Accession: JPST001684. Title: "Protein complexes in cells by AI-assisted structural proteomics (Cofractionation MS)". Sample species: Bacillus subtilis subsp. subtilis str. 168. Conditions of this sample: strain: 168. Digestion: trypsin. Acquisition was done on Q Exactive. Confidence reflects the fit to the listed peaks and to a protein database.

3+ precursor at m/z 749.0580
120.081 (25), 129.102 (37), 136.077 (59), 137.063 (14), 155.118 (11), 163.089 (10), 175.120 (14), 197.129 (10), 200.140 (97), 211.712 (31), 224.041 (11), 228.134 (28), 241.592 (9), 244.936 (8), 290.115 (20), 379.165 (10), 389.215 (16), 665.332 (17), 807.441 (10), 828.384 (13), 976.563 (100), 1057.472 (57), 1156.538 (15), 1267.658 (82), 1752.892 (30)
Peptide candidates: {"LPRPVGADLGLVNDYFEGGQK": "90%"}
Precursor error: -0.8 ppm | Matched intensity: 53% | Cleavages seen: 6 of 20 | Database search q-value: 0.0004 | Protein's organism: Bacillus subtilis | Residues the ladder does not order: L1-G10, N13-D14, F16-E17, G18-K21
Assignments: 120.081 [imm. F], 129.102 [y1-H2O], 136.077 [imm. Y], 175.120 [b3-H2O²⁺], 197.129 [internal PV], 228.134 [internal VGA], 389.215 [y4], 665.332 [y6], 828.384 [y7], 976.563 [b10], 1057.472 [y9], 1156.538 [y10]